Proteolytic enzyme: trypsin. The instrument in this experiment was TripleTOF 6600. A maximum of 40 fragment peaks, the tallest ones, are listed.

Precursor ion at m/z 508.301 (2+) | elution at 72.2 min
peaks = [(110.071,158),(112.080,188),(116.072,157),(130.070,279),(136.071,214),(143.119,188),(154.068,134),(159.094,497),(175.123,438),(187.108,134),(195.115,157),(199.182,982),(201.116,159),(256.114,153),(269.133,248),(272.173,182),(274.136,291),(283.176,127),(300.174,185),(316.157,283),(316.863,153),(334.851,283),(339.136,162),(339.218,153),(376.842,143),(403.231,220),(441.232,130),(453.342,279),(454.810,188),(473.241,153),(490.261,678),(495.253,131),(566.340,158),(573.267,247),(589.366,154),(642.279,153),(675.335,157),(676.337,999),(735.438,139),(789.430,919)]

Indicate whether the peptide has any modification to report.
No, there is none to report.

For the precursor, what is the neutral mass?
1014.587 Da, where the mass equals 2 times (m/z − 1.00728).

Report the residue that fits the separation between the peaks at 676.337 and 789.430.
The observed gap, 113.093, agrees with the residue mass of leucine or isoleucine (L/I), 113.084.

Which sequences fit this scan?
1. LLLWSVER, almost certain, 99%

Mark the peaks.
159.094 = immonium W, 187.108 = internal SV, 199.182 = a2, 403.231 = y3, 473.241 = y4-NH3, 490.261 = y4, 676.337 = y5, 789.430 = y6

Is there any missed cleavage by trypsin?
None present.